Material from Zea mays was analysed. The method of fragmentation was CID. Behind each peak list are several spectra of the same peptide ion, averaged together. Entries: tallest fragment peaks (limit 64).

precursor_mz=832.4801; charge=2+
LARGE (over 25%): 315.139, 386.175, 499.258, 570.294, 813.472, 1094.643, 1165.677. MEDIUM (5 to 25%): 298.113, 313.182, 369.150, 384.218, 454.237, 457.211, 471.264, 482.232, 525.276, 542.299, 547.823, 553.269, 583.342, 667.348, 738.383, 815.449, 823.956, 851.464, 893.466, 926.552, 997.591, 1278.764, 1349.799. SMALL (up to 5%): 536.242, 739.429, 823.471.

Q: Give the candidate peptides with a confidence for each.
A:
1) WQAIAPALPSDLILR: 0.99

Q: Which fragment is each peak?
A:
298.11 b2-NH3
313.18 int. QAI
315.14 b2
369.15 b3-NH3
384.22 int. QAIA
386.18 b3
471.26 a4
482.23 b4-NH3
499.26 b4
542.30 a5
547.82 y10(2+)
553.27 b5-NH3
570.29 b5
583.34 y11(2+)
667.35 b6
738.38 b7
739.43 y14(2+)
813.47 y7
823.47 prec-H2O(2+)
823.96 prec-NH3(2+)
851.46 b8
926.55 y8
997.59 y9
1094.64 y10
1165.68 y11
1278.76 y12
1349.80 y13